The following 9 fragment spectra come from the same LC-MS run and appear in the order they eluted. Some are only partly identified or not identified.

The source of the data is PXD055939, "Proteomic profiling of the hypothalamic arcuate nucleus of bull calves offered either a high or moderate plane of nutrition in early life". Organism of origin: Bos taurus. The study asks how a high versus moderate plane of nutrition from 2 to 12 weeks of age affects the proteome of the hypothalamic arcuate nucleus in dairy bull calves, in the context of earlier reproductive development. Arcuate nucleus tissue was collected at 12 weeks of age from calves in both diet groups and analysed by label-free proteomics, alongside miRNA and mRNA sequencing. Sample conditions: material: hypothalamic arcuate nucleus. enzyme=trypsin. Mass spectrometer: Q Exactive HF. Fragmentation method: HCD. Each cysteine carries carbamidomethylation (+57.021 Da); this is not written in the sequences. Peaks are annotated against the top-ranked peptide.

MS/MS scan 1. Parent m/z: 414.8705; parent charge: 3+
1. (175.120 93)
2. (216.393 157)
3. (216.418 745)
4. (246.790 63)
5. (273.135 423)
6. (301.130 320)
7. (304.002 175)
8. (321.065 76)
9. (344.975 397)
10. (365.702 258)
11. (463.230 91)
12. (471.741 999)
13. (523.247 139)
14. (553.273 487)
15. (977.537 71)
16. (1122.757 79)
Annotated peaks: 175.120 y(1); 273.135 a(2); 301.130 b(2); 365.702 y(6)++; 463.230 y(8)-NH3++; 471.741 y(8)++; 553.273 y(9)++
Best match: HYPDREAQAR
Estimated probability: 85%
Could also be: -

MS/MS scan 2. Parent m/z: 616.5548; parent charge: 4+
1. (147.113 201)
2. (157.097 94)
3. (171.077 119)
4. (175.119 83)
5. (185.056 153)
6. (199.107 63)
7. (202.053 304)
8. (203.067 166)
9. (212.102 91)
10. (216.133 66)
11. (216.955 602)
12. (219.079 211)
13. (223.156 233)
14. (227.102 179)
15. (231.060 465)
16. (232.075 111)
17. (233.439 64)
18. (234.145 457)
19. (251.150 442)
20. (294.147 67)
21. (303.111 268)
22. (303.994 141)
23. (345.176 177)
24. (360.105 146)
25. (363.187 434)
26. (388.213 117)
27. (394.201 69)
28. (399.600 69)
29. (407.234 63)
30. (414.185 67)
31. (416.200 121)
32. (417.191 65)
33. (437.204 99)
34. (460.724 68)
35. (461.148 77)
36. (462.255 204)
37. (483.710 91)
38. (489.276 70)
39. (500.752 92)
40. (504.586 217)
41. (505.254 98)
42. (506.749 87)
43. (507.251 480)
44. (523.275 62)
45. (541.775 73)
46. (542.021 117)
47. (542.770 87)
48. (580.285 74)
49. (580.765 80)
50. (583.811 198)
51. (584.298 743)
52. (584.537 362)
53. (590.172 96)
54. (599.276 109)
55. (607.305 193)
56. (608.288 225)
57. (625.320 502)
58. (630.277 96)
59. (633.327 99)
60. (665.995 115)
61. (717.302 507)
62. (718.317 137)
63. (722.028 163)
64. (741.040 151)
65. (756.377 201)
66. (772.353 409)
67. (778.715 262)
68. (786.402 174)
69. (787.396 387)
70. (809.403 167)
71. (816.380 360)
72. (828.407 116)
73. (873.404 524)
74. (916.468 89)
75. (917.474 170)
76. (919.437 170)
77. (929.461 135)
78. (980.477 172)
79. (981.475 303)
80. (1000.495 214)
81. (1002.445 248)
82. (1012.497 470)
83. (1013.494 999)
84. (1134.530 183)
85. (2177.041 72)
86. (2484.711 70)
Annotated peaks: nothing assigned
Best match: no peptide assigned

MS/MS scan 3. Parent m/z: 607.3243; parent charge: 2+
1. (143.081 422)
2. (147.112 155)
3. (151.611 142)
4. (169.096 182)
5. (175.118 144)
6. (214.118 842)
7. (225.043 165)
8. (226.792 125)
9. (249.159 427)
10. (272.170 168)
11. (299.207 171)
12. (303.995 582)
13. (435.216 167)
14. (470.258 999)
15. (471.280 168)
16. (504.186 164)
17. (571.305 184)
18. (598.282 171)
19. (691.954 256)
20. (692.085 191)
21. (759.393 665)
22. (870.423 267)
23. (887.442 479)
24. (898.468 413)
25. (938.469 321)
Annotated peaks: 143.081 b(2); 147.112 y(1); 214.118 b(3); 435.216 y(8)-H2O++; 470.258 y(4); 571.305 y(5); 870.423 y(8)-NH3; 887.442 y(8)
Best match: AAALQSTTPPEK
Estimated probability: 99%
Could also be: -

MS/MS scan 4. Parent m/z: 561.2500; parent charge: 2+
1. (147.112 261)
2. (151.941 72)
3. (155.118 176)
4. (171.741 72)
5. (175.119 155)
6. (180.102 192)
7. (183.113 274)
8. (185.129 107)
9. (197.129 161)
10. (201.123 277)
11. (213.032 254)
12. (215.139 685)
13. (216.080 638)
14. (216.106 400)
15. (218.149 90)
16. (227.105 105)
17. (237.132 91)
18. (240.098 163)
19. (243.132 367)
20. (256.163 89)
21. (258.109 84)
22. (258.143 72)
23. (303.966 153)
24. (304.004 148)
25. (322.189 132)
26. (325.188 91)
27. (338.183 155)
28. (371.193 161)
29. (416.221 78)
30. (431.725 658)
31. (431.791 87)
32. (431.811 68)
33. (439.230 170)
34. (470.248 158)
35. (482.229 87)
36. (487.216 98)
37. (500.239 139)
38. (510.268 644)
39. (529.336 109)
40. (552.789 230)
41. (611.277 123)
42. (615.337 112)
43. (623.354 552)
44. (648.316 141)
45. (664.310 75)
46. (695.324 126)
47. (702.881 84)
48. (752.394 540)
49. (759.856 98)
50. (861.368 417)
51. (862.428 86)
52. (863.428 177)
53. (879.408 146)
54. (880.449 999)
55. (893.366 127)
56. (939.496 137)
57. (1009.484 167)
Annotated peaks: nothing assigned
Best match: unidentified
Seems to contain ions of: LEQEIATYR/2 at m/z 561.79, with 175.119 y(1); 243.132 b(2); 338.183 y(2); 371.193 b(3); 439.230 y(3); 500.239 b(4); 510.268 y(4); 623.354 y(5); 752.394 y(6); 880.449 y(7)

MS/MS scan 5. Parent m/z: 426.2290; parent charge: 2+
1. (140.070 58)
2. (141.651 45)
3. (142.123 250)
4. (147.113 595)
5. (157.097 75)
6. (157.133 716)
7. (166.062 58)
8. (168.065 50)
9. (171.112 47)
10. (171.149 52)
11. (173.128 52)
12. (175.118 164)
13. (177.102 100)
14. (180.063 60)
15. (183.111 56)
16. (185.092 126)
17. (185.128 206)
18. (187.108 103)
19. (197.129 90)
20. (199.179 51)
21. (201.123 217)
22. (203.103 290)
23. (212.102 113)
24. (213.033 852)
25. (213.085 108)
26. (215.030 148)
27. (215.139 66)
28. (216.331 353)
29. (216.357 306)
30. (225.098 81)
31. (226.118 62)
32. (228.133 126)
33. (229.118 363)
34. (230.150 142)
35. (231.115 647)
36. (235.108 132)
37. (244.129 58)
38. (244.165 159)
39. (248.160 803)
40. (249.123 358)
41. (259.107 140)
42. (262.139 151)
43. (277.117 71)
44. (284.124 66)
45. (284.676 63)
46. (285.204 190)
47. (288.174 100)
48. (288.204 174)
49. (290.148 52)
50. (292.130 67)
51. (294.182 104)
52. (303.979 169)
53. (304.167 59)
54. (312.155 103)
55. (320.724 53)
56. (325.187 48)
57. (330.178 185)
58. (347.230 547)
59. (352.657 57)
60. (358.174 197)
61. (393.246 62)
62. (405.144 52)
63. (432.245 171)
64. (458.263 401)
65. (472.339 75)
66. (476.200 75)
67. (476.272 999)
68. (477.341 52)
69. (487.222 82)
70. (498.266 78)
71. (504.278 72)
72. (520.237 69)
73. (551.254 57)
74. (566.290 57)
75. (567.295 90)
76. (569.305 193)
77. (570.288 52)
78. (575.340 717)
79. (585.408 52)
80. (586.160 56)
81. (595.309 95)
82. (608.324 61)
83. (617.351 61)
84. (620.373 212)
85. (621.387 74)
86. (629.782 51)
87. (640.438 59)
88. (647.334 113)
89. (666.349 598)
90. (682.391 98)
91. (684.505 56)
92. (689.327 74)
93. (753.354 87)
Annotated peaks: 147.113 y(1); 230.150 y(2)-H2O; 248.160 y(2); 249.123 a(2); 259.107 b(2)-H2O; 277.117 b(2); 288.174 y(5)++; 347.230 y(3); 358.174 b(3)-H2O; 458.263 y(4)-H2O; 476.272 y(4); 487.222 b(4)-H2O; 575.340 y(5)
Best match: FEVEVTK
Estimated probability: 65%
Could also be: -

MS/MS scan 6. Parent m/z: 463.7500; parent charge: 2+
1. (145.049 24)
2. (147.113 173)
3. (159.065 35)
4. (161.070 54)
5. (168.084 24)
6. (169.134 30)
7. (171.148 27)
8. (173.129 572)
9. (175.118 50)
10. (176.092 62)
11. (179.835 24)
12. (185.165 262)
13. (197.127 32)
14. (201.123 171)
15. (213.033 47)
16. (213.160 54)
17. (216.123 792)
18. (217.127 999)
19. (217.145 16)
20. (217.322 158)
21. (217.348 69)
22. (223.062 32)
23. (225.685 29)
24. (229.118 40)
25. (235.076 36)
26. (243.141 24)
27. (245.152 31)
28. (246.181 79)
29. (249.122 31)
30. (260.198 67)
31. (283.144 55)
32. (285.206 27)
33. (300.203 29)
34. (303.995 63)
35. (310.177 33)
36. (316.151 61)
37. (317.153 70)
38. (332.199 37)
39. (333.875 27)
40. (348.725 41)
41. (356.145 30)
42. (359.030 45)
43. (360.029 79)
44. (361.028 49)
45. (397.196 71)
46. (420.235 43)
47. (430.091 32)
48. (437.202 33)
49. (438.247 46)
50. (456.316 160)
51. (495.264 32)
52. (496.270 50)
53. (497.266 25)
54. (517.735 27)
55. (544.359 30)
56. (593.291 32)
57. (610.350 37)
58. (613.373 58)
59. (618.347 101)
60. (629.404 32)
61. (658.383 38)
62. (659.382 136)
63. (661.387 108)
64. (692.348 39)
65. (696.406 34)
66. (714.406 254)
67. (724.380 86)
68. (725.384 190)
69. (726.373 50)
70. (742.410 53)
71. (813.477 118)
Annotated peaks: nothing assigned
Best match: none found

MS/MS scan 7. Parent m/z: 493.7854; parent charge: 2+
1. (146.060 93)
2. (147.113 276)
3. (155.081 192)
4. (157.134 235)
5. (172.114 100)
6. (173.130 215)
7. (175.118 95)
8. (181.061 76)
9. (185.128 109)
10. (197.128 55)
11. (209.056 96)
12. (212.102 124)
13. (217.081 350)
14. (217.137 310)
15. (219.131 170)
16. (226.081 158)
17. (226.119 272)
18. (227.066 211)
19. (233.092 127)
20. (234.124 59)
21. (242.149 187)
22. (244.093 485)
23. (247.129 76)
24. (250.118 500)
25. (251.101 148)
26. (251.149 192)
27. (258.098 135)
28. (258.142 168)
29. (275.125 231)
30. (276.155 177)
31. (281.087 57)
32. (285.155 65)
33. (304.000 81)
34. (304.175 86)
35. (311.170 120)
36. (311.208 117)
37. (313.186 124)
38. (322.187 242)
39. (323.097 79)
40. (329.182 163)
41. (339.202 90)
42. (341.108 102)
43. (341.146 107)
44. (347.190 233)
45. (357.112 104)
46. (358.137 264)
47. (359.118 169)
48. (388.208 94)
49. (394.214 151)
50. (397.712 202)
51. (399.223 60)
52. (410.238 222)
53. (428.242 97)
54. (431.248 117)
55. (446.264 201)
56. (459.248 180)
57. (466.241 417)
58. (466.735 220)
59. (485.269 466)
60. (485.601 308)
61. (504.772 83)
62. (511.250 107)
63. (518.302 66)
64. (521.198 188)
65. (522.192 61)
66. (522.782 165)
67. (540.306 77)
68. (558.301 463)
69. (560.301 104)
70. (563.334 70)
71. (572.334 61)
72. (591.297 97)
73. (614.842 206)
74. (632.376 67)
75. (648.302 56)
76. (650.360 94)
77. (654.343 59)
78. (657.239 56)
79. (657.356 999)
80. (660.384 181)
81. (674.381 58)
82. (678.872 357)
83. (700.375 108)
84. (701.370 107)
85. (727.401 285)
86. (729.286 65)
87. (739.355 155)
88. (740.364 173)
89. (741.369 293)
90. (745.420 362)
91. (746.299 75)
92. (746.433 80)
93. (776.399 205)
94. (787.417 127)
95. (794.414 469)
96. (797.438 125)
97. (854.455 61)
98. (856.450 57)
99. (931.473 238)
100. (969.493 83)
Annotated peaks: nothing assigned
Best match: unassigned
Seems to contain ions of: DQNYPGAIAIHHPNVAEK/4 at m/z 494.25, with 147.113 y(1); 244.093 b(2); 276.155 y(2); 347.190 y(3); 358.137 b(3); 446.264 y(4); 521.198 b(4); 560.301 y(5); 657.356 y(6); 794.414 y(7); 931.473 y(8)

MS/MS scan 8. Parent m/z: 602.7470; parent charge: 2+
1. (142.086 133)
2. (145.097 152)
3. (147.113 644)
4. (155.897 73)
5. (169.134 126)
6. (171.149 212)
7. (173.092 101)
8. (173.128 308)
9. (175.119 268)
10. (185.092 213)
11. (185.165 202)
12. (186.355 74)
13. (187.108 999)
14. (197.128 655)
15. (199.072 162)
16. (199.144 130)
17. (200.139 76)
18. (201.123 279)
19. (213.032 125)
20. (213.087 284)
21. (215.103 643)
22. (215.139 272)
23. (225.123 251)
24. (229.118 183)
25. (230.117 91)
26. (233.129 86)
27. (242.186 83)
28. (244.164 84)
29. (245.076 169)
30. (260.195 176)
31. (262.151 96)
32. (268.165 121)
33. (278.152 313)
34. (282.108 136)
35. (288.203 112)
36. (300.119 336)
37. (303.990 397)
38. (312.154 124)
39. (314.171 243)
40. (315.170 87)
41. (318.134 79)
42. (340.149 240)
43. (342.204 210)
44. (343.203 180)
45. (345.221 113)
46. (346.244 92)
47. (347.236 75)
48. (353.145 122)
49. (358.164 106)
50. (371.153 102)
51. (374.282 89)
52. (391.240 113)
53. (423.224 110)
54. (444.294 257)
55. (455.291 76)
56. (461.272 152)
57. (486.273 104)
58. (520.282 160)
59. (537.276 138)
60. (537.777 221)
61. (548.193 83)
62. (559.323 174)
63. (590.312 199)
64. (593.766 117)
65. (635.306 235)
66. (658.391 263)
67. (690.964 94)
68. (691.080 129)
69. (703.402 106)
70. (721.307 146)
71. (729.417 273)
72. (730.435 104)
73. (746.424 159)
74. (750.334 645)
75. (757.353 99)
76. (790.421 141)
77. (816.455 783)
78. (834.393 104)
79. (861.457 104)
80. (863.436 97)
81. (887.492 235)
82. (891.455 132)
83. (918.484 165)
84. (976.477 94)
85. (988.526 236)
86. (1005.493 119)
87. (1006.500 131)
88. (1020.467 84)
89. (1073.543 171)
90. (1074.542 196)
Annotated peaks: nothing assigned
Best match: not identified
Seems to contain ions of: DTTASAVDVGLR/2 at m/z 602.81, with 175.119 y(1); 288.203 y(2); 444.294 y(4); 559.323 y(5); 658.391 y(6); 816.455 y(8); 887.492 y(9)

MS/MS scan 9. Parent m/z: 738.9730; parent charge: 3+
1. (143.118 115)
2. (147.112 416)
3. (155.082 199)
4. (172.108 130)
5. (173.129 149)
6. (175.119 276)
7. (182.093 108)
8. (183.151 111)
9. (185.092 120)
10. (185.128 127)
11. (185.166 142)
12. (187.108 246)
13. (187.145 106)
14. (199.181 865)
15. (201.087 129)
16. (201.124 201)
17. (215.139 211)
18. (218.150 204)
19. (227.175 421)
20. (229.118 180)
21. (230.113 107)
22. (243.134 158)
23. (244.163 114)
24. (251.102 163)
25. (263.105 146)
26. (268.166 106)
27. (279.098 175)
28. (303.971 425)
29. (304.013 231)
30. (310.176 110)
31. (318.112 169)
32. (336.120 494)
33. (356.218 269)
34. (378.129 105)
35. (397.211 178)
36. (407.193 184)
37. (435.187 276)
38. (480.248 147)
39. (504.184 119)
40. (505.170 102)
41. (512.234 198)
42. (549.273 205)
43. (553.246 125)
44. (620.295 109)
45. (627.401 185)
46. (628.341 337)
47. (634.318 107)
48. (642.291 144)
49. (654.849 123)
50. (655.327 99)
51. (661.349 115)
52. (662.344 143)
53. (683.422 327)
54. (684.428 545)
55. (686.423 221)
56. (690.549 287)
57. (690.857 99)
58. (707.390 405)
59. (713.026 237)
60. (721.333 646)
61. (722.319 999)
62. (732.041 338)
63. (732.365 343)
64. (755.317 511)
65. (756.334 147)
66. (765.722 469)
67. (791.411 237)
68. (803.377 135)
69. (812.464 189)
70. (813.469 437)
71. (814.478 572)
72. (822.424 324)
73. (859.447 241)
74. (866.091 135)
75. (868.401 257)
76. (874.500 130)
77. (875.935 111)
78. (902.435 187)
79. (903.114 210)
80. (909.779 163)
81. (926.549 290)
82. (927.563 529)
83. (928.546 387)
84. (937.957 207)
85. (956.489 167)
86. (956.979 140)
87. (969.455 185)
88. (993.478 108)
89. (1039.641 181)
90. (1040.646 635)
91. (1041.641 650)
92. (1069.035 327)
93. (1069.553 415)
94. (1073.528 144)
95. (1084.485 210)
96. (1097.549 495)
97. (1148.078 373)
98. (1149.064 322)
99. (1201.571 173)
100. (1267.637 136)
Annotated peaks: nothing assigned
Best match: unassigned